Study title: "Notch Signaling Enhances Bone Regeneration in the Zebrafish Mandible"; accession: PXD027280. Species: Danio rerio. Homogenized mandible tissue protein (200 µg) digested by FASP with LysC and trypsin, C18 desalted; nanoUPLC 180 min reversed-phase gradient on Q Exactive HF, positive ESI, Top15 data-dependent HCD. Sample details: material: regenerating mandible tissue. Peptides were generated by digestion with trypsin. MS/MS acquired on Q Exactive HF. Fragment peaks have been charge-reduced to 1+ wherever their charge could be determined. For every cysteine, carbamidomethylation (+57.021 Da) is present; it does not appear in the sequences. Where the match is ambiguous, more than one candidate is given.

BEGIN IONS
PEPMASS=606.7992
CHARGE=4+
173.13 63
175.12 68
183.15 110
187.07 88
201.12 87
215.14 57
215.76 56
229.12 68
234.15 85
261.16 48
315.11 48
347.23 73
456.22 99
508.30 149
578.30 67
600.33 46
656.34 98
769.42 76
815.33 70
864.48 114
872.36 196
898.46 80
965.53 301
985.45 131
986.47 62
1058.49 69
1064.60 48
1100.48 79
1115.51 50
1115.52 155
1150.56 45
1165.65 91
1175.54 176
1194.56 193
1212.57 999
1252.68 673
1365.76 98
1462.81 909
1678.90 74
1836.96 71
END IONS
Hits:
#1 GEDGASASASEPISTVTGGNKPVHR [very high, 99%]
Formula: C99H162N32O39; Calculated monoisotopic mass: 2423.1677 Da; Matched intensity: 47%; Bonds covered: 12 of 24; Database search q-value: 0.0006; Source protein: Si:ch1073-291c23.2 (si:ch1073-291c23.2, A0A8M1P317); Measured neutral mass: 2423.168 Da; Order taken from the database: G1-E2, D3-A7, S8-A9, S10-E11, G18-K21, P22-H24
Peak labels: 175.12: y1 +R, 508.30: y4 +PVH, 864.48: y8, 965.53: y9 +T, 1064.60: y10 +V, 1165.65: y11 +T, 1252.68: y12 +S, 1365.76: y13 +I, 1462.81: y14 +P, 1678.90: y16 +SE, 1836.96: y18 +SA, 187.07: b2 +GE, 173.13: int. IS-CO, 201.12: int. IS